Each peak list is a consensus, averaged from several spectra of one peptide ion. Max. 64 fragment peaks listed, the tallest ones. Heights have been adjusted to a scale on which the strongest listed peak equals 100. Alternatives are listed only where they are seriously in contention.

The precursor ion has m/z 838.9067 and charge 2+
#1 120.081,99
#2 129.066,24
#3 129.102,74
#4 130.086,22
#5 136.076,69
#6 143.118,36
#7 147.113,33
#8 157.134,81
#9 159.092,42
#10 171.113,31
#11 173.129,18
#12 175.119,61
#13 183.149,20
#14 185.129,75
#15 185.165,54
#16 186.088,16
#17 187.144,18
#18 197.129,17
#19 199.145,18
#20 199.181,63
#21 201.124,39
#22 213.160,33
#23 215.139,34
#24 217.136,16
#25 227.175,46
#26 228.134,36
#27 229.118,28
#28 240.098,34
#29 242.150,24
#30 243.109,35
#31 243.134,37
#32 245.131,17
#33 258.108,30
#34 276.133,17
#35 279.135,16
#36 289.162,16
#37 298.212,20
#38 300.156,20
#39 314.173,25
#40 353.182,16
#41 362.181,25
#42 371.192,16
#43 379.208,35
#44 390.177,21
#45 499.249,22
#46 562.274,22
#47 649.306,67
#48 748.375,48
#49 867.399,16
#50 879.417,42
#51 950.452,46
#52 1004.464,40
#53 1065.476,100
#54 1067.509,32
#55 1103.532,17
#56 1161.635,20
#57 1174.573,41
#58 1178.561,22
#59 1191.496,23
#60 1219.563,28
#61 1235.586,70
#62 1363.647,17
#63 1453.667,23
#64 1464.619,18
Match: ALEQGIDAMVSSWNR [0.99]
Mods: none | Formula: C71H113N21O24S | Theoretical neutral mass: 1675.7988 Da | Species: Escherichia coli
Explained peaks:
#1 120.081,99 <?>
#2 129.066,24 <?>
#3 129.102,74 <?>
#4 130.086,22 <?>
#5 136.076,69 <?>
#6 143.118,36 <?>
#7 147.113,33 <?>
#8 157.134,81 <a2>
#9 159.092,42 <immonium W>
#10 171.113,31 <?>
#11 173.129,18 <?>
#12 175.119,61 <y1>
#13 183.149,20 <?>
#14 185.129,75 <b2>
#15 185.165,54 <?>
#16 186.088,16 <?>
#17 187.144,18 <?>
#18 197.129,17 <?>
#19 199.145,18 <?>
#20 199.181,63 <?>
#21 201.124,39 <?>
#22 213.160,33 <?>
#23 215.139,34 <?>
#24 217.136,16 <?>
#25 227.175,46 <?>
#26 228.134,36 <?>
#27 229.118,28 <?>
#28 240.098,34 <?>
#29 242.150,24 <?>
#30 243.109,35 <?>
#31 243.134,37 <?>
#32 245.131,17 <?>
#33 258.108,30 <?>
#34 276.133,17 <?>
#35 279.135,16 <?>
#36 289.162,16 <y2>
#37 298.212,20 <?>
#38 300.156,20 <int IDA>
#39 314.173,25 <b3>
#40 353.182,16 <int LEQ-H2O>
#41 362.181,25 <?>
#42 371.192,16 <int LEQ>
#43 379.208,35 <?>
#44 390.177,21 <?>
#45 499.249,22 <b5>
#46 562.274,22 <y4>
#47 649.306,67 <y5>
#48 748.375,48 <y6>
#49 867.399,16 <?>
#50 879.417,42 <y7>
#51 950.452,46 <y8>
#52 1004.464,40 <?>
#53 1065.476,100 <y9>
#54 1067.509,32 <?>
#55 1103.532,17 <?>
#56 1161.635,20 <?>
#57 1174.573,41 <?>
#58 1178.561,22 <y10>
#59 1191.496,23 <?>
#60 1219.563,28 <?>
#61 1235.586,70 <y11>
#62 1363.647,17 <y12>
#63 1453.667,23 <?>
#64 1464.619,18 <?>

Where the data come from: The sample analysed here came from Escherichia coli. Fragment ions were generated by HCD.